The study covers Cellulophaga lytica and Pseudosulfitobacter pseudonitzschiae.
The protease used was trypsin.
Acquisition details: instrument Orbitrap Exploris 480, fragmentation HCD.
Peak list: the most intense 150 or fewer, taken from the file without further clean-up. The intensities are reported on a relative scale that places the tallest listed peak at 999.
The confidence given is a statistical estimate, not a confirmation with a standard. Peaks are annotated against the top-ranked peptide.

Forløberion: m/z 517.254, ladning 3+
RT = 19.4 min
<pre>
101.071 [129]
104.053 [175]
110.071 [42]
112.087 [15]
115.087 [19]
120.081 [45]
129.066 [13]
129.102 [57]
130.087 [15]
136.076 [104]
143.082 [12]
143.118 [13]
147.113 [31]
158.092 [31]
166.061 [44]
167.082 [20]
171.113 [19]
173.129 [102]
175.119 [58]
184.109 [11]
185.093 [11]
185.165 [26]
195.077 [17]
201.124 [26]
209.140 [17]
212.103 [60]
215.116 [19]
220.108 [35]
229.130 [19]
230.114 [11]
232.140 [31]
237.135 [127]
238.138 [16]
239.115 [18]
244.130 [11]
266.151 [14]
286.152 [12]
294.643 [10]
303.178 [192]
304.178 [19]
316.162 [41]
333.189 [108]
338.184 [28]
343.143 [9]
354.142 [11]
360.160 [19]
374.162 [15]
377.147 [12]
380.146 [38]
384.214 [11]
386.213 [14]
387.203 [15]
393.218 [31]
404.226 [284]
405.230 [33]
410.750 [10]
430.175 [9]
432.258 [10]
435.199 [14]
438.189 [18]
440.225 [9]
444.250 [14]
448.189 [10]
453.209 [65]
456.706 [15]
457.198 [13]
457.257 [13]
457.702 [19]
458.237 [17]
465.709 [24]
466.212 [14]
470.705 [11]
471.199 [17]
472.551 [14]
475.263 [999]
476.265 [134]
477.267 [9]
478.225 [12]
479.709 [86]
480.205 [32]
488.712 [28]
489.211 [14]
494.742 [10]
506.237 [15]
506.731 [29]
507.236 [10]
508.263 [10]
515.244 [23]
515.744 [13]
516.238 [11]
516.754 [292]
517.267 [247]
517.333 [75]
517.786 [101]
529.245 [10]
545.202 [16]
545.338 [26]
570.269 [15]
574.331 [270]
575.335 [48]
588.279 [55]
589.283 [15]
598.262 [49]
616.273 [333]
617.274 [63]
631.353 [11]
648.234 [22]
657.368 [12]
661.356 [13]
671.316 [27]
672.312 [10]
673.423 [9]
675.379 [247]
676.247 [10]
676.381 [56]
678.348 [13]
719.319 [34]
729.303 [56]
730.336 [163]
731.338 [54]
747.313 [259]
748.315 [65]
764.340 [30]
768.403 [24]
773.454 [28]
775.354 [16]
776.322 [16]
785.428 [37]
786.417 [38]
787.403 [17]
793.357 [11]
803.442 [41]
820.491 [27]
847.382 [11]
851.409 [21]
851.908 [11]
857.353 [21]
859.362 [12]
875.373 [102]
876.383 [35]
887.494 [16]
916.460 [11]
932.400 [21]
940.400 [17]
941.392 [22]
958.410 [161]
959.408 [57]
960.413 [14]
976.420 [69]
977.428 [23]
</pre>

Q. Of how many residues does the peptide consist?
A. The peptide has 14 residues.

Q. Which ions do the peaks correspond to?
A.
* 175.119 = y1
* 232.140 = y2
* 333.189 = y3
* 404.226 = y4
* 475.263 = y5
* 574.331 = y6
* 675.379 = y7
* 803.442 = y8
* 237.135 = b2
* 338.184 = b3
* 453.209 = b4
* 616.273 = b5
* 747.313 = b6
* 374.162 = b6(2+)
* 875.373 = b7
* 438.189 = b7(2+)
* 976.420 = b8
* 488.712 = b8(2+)
* 158.092 = y1-NH3
* 215.116 = y2-NH3
* 316.162 = y3-NH3
* 386.213 = y4-H2O
* 387.203 = y4-NH3
* 457.257 = y5-H2O
* 458.237 = y5-NH3
* 229.130 = y5-H2O(2+)
* 657.368 = y7-H2O
* 785.428 = y8-H2O
* 786.417 = y8-NH3
* 393.218 = y8-H2O(2+)
* 916.460 = y9-H2O
* 435.199 = b4-H2O
* 598.262 = b5-H2O
* 729.303 = b6-H2O
* 958.410 = b8-H2O
* 479.709 = b8-H2O(2+)
* 480.205 = b8-NH3(2+)
* 529.245 = b9-H2O(2+)
* 209.140 = a2
* 588.279 = a5
* 719.319 = a6
* 847.382 = a7
* 115.087 = internal AA-CO
* 143.082 = internal AA
* 143.118 = internal VA-CO
* 171.113 = internal VA
* 173.129 = internal TV-CO
* 201.124 = internal TV
* 212.103 = internal QT-H2O
* 230.114 = internal QT
* 239.115 = internal HT
* 244.130 = internal AAT
* 354.142 = internal HTD
* 380.146 = internal TDY
* 101.071 = imm(Q)
* 104.053 = imm(M)
* 110.071 = imm(H)
* 112.087 = imm(R-NH3)
* 136.076 = imm(Y)
* 238.138 = b2 M+1
* 405.230 = y4 M+1
* 476.265 = y5 M+1
* 477.267 = y5 M+2
* 489.211 = b8(2+) M+1
* 575.335 = y6 M+1
* 589.283 = a5 M+1
* 617.274 = b5 M+1
* 676.381 = y7 M+1
* 748.315 = b6 M+1
* 876.383 = b7 M+1
* 959.408 = b8-H2O M+1
* 960.413 = b8-H2O M+2
* 977.428 = b8 M+1

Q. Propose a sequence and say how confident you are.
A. VHTDYMQTVAATGR
Posterior probability: 99%

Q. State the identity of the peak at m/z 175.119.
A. The ion y1 accounts for m/z 175.119: the last residue (R), charge 1+.

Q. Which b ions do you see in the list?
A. b2, b3, b4, b5, b6, b7 and b8.